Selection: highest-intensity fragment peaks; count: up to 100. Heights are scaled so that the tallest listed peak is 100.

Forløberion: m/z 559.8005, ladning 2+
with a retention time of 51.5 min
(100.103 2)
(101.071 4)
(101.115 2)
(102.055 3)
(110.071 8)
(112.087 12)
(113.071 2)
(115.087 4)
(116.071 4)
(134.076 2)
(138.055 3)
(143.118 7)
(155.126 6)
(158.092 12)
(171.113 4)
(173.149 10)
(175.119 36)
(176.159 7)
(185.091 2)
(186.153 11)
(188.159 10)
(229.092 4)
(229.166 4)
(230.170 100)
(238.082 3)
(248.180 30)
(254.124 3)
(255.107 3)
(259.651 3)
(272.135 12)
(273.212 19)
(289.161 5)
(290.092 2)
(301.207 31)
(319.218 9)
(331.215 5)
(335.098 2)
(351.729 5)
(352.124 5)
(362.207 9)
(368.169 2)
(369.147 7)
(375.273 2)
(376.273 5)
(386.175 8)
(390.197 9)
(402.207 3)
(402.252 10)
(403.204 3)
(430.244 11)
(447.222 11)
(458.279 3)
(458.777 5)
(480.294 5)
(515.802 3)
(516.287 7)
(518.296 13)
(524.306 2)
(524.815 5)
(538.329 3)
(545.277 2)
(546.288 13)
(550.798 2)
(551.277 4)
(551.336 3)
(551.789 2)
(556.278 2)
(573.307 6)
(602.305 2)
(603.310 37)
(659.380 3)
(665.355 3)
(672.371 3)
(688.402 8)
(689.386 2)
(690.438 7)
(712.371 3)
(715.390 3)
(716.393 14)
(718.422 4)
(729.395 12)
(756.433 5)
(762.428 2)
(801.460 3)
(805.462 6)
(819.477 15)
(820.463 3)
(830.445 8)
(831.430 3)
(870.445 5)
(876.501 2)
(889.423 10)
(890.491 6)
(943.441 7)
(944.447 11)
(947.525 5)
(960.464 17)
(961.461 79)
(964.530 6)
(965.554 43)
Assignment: (+229.16)-C(+57.02)GVGINNR
Assignment confidence: 0.99
Theoretical neutral mass: 1117.5865 Da
Intensity explained: 39%
Cleavages seen: 7 of 7
Species: Equus caballus
Peak annotations: Imm-R-NH3 112.087, y1-NH3 158.092, y1 175.119, tag ion 230.170, y2-NH3 272.135, y2 289.161, a1 362.207, y3-NH3 386.175, b1 390.197, y3 403.204, b2 447.222, y4 516.287, a3 518.296, b3 546.288, prec-H2O^2 550.798, prec-NH3^2 551.277, y5-NH3 556.278, y5 573.307, b4 603.310, y6 672.371, a5 688.402, y7-NH3 712.371, b5 716.393, y7 729.395, b6 830.445

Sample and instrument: Sample: Equus caballus. Conditions of this sample: material: saliva; mixed conditions: acute abdominal disease and healthy horses with pooled internal standard. Enzymatic digestion was performed using trypsin. Spectra were acquired on Q Exactive Plus.